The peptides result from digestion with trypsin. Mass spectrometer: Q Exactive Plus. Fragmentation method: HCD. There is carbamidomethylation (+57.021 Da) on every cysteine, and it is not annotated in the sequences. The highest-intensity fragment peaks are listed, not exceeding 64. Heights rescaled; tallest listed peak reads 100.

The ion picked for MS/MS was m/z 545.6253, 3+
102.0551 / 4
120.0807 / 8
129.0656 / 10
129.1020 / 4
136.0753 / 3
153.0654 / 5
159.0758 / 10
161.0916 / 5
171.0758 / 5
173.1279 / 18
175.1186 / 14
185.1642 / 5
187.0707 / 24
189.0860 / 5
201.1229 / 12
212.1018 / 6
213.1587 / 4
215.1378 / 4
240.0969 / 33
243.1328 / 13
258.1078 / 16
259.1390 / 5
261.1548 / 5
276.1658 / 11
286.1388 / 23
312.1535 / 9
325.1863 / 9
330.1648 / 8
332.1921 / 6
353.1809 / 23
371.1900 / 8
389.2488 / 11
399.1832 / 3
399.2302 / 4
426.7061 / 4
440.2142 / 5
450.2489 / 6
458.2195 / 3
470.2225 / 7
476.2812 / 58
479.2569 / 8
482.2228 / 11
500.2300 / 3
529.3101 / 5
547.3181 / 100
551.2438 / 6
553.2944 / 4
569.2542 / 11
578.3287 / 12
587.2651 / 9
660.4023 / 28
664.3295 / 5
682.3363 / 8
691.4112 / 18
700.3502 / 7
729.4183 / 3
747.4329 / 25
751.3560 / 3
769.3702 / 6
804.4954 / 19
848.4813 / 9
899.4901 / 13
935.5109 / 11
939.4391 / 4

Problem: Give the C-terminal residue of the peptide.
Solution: R (arginine).

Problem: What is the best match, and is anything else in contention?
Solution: EQLESISTSLASLTR
P(correct): 99%

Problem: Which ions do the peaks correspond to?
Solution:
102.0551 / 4 [a1]
120.0807 / 8 [?]
129.0656 / 10 [?]
129.1020 / 4 [?]
136.0753 / 3 [?]
153.0654 / 5 [?]
159.0758 / 10 [internal-AS]
161.0916 / 5 [internal-ST-CO]
171.0758 / 5 [internal-ST-H2O]
173.1279 / 18 [internal-SI-CO]
175.1186 / 14 [y1]
185.1642 / 5 [?]
187.0707 / 24 [?]
189.0860 / 5 [internal-ST]
201.1229 / 12 [internal-SI]
212.1018 / 6 [?]
213.1587 / 4 [?]
215.1378 / 4 [internal-LT]
240.0969 / 33 [b2-H2O]
243.1328 / 13 [internal-LE]
258.1078 / 16 [b2]
259.1390 / 5 [y2-NH3]
261.1548 / 5 [?]
276.1658 / 11 [y2]
286.1388 / 23 [?]
312.1535 / 9 [internal-LES-H2O]
325.1863 / 9 [?]
330.1648 / 8 [internal-LES]
332.1921 / 6 [?]
353.1809 / 23 [b3-H2O]
371.1900 / 8 [b3]
389.2488 / 11 [y3]
399.1832 / 3 [?]
399.2302 / 4 [?]
426.7061 / 4 [?]
440.2142 / 5 [?]
450.2489 / 6 [?]
458.2195 / 3 [internal-QLES]
470.2225 / 7 [?]
476.2812 / 58 [y4]
479.2569 / 8 [?]
482.2228 / 11 [b4-H2O]
500.2300 / 3 [b4]
529.3101 / 5 [y5-H2O]
547.3181 / 100 [y5]
551.2438 / 6 [?]
553.2944 / 4 [?]
569.2542 / 11 [b5-H2O]
578.3287 / 12 [?]
587.2651 / 9 [b5]
660.4023 / 28 [y6]
664.3295 / 5 [?]
682.3363 / 8 [b6-H2O]
691.4112 / 18 [?]
700.3502 / 7 [b6]
729.4183 / 3 [y7-H2O]
747.4329 / 25 [y7]
751.3560 / 3 [?]
769.3702 / 6 [b7-H2O]
804.4954 / 19 [?]
848.4813 / 9 [y8]
899.4901 / 13 [?]
935.5109 / 11 [y9]
939.4391 / 4 [?]
Probably mixed in: DAVLLVFANK (2+, m/z 545.32): b2 = 187.0707, y2 = 261.1548, b3 = 286.1388, y3 = 332.1921, y4 = 479.2569, y5 = 578.3287, y6 = 691.4112, y7 = 804.4954